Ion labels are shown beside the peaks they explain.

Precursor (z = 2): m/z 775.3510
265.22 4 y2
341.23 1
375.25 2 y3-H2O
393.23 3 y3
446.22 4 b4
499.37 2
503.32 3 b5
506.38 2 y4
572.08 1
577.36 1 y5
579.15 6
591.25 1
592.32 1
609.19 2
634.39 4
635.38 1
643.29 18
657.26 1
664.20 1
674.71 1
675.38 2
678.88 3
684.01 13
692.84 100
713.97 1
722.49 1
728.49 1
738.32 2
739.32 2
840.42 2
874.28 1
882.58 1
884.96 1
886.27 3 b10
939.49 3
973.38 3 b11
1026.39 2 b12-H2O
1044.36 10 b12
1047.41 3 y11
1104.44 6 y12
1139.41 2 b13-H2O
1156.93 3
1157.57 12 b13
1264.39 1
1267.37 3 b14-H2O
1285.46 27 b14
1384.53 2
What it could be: {"DLGC(+57.02)GPGGGDSALQVF": "high, 99%"}
Elemental formula: C65H100N18O24S
Theoretical neutral mass: 1548.6879 Da
Matched intensity: 33%
Order taken from the database: D1-C4, P6-D10, V15-F16

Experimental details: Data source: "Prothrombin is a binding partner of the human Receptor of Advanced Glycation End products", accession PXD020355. Sample source (organism): Homo sapiens. Recorded for this sample: material: plasma; extract: pull-down eluate, SDS-PAGE gel band, trypsin and chymotrypsin in-gel digest; fraction: gel spot 14. Peptides were produced with chymotrypsin as the protease. MS/MS on LTQ Orbitrap, fragmentation by CID. Fragment masses are of low resolution, good to about 0.5 m/z.